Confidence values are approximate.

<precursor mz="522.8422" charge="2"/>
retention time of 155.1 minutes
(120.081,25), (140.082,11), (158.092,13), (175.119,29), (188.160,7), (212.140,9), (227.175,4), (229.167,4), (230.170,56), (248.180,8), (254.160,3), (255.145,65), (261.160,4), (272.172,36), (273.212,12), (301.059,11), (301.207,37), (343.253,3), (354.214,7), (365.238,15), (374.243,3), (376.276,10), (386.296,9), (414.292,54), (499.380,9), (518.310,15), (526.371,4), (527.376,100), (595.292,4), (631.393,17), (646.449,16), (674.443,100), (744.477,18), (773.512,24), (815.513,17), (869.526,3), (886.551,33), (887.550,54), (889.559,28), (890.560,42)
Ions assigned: 175.12 = y1+, 272.17 = y2+, 518.31 = y4+, 631.39 = y5+, 744.48 = y6+, 301.21 = b1+, 414.29 = b2+, 527.38 = b3+, 674.44 = b4+, 773.51 = b5+, 158.09 = y1-NH3+, 254.16 = y2-H2O+, 255.15 = y2-NH3+, 354.21 = y3-NH3+, 273.21 = a1+, 386.30 = a2+, 499.38 = a3+, 646.45 = a4+, 227.18 = internal LL, 261.16 = internal LF, 374.24 = internal LLF, 120.08 = imm(F), 230.17 = intact tag
First choice: [TMT6plex]-ALLFVPR - 0.80; or [TMT6plex]-AILFVPR - 0.15

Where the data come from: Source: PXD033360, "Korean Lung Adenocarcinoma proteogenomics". The sample comes from Homo sapiens. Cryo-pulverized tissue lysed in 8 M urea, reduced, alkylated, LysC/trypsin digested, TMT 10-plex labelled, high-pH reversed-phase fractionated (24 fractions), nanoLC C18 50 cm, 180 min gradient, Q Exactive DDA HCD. Experimental condition: material: lung tissue; clinical group: never-smoker lung adenocarcinoma without EGFR or ALK alteration; extract: tryptic peptides, high-pH reversed-phase fraction, global proteome; fraction: 8. For digestion, trypsin was used. MS2 spectra: HCD, acquired on Q Exactive.